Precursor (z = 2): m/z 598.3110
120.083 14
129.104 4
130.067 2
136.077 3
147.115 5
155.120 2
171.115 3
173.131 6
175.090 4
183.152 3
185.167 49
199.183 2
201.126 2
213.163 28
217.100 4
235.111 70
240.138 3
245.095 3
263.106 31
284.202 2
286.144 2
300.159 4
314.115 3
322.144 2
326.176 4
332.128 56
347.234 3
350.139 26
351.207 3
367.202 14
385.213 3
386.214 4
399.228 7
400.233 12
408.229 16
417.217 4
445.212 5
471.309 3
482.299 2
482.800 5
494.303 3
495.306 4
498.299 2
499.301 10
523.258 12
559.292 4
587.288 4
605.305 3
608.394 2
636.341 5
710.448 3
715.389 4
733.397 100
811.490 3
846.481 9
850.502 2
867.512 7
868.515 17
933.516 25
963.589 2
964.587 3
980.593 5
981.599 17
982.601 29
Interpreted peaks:
  120.083 imm(F)
  129.104 y1-H2O
  147.115 y1
  173.131 SL-CO internal
  201.126 SL internal
  235.111 a2
  245.095 b2-H2O
  263.106 b2
  286.144 IDG internal
  322.144 a3
  326.176 PID internal
  332.128 b3-H2O
  350.139 b3
  351.207 y3
  367.202 y7++
  408.229 y4
  445.212 b4-H2O
  523.258 y5
  587.288 PIDGGF internal
  636.341 y6
  715.389 y7-H2O
  733.397 y7
  846.481 y8
  933.516 y9
Proposed sequence: DFSLPIDGGFK, probability 99%
Modifications: none
Chemical formula: C56H82N12O17
Calculated mass: 1194.5921 Da
Share of listed intensity explained: 61%
Cleavages seen: 8 of 10
Precursor neutral mass: 1194.607 Da
Order not shown by the fragments: D1-F2, G9-F10

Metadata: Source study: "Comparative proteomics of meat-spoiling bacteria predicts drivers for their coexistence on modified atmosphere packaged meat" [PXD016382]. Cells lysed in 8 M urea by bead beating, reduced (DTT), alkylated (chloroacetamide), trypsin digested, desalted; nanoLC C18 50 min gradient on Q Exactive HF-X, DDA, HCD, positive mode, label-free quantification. Sample details: material: bacterial cells; medium: meat simulation medium; time: exponential growth phase. Enzymatic digestion was performed using trypsin. The instrument in this experiment was Q Exactive HF-X; ions were fragmented by HCD.